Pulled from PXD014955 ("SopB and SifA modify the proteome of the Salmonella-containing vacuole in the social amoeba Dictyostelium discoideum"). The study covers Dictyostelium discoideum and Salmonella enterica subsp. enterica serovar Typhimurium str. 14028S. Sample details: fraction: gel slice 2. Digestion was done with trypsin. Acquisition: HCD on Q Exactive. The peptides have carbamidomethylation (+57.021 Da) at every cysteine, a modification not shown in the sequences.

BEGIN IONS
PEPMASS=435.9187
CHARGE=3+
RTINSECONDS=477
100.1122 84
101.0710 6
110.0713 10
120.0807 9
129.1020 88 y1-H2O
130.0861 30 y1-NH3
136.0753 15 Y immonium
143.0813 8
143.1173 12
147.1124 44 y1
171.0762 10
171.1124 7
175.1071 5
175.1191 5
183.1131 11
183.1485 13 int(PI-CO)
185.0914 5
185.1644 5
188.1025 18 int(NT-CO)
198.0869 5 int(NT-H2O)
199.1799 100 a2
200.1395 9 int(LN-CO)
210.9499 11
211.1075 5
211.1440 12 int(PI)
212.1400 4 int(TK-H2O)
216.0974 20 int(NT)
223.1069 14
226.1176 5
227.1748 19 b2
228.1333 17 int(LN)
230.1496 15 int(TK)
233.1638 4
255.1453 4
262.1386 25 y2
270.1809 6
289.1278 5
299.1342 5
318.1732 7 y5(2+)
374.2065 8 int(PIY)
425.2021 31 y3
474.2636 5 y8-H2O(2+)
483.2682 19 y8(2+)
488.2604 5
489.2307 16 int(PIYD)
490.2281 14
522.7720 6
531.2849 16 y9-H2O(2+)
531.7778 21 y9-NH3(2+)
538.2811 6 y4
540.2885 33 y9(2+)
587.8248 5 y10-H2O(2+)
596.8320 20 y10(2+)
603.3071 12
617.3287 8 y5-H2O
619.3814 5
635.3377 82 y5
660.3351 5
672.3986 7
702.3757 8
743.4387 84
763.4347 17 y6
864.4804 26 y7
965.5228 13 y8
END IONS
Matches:
1) LLNTTKPIYDK, probability 0.99
Formula: C60H100N14O18
Precursor mass error: +0.2 ppm
Intensity explained: 67%
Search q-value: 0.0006
From protein: Multifunctional protein pyr1-3 (pyr1-3, P20054)
Residues: 1830-1840
Measured neutral mass: 1304.734 Da